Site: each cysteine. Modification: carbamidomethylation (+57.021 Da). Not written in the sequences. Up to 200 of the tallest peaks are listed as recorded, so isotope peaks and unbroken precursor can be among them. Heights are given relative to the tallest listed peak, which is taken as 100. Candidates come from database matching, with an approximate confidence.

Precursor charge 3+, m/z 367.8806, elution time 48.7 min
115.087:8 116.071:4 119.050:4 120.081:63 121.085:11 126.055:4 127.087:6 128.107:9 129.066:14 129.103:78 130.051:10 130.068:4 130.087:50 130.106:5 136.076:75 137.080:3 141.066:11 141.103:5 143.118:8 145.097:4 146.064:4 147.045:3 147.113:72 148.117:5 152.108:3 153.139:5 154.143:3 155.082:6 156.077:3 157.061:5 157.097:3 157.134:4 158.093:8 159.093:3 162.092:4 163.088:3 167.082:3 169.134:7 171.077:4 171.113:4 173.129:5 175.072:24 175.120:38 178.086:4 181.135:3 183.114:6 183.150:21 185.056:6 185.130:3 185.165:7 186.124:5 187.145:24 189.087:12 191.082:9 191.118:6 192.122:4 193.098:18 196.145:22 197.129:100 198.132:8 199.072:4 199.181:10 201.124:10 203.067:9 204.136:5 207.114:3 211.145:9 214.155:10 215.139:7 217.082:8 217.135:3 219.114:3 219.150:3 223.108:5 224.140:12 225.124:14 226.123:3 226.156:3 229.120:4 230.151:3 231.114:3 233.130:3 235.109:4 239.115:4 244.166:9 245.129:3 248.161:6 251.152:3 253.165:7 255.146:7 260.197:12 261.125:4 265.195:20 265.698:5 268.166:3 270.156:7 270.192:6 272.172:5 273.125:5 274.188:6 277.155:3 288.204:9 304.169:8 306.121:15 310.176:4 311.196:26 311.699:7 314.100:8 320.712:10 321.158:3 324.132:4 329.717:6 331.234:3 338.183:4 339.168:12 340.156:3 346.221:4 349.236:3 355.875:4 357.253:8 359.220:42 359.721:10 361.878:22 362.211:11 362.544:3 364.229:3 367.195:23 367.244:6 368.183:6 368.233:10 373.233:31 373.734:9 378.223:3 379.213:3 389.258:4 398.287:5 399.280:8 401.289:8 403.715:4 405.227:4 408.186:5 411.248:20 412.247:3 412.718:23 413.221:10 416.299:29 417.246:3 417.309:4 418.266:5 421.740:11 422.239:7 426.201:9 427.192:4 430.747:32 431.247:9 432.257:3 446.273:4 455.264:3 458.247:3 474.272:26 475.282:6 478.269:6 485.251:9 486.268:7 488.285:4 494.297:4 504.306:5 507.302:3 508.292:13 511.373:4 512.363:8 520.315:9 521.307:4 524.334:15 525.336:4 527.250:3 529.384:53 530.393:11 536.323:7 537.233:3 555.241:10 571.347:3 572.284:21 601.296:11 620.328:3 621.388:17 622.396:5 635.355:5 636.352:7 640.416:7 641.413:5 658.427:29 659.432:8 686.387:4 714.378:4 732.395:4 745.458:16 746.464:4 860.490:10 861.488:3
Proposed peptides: {"QLDSEIRIK": "99%"}
Calculated mass: 1100.6190 Da; Explained intensity: 33%; Measured neutral mass: 1100.620 Da
Annotation:
147.113,y1 +K
260.197,y2 +I
416.299,y3 +R
529.384,y4 +I
265.195,y4²⁺
658.427,y5 +E
329.717,y5²⁺
745.458,y6 +S
373.233,y6²⁺
860.490,y7 +D
430.747,y7²⁺
478.269,b8²⁺
129.103,y1-H2O
130.087,y1-NH3
398.287,y3-H2O
511.373,y4-H2O
640.416,y5-H2O
320.712,y5-H2O²⁺
364.229,y6-H2O²⁺
421.740,y7-H2O²⁺
224.140,b2-H2O
225.124,b2-NH3
339.168,b3-H2O
426.201,b4-H2O
555.241,b5-H2O
412.718,b7-H2O²⁺
214.155,a2
361.878,p-H2O³⁺
486.268,internal SEIR
148.117,y1 M+1
265.698,y4²⁺ M+1
362.211,p-H2O³⁺ M+1
362.544,p-H2O³⁺ M+2
373.734,y6²⁺ M+1
413.221,b7-H2O²⁺ M+1
422.239,y7-H2O²⁺ M+1
431.247,y7²⁺ M+1
659.432,y5 M+1
746.464,y6 M+1
861.488,y7 M+1

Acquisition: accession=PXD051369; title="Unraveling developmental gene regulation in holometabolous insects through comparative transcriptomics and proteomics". Species: Bombyx mori. Sample conditions: material: whole animal; time: pupa, day 3 post-pupation; stage: pupa. Enzyme used for proteolysis: trypsin. The instrument in this experiment was Orbitrap Exploris 480; ions were fragmented by HCD.